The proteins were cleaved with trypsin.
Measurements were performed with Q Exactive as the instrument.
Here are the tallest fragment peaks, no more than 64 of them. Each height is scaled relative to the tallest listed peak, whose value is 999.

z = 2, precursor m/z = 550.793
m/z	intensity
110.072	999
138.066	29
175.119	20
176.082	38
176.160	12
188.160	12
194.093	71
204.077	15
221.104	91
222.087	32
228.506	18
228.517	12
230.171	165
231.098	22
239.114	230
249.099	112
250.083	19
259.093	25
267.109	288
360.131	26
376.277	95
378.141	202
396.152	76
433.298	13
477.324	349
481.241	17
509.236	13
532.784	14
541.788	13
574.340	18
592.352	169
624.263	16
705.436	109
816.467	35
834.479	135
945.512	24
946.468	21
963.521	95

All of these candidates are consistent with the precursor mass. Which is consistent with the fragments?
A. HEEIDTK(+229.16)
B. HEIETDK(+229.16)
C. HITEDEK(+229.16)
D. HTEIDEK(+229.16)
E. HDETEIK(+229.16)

Candidate A: HEEIDTK(+229.16).

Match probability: 99%
Peak identities:
- 376.277: y1 +K(+229.16)
- 477.324: y2 +T
- 592.352: y3 +D
- 705.436: y4 +I
- 834.479: y5 +E
- 963.521: y6 +E
- 267.109: b2 +HE
- 396.152: b3 +E
- 509.236: b4 +I
- 624.263: b5 +D
- 574.340: y3-18
- 816.467: y5-18
- 945.512: y6-18
- 249.099: b2-18
- 378.141: b3-18
- 239.114: a2
- 481.241: a4
- 541.788: precursor-18(2+)
- 231.098: int(EE-28)
- 259.093: int(EE)
- 110.072: immonium H
- 230.171: tag ion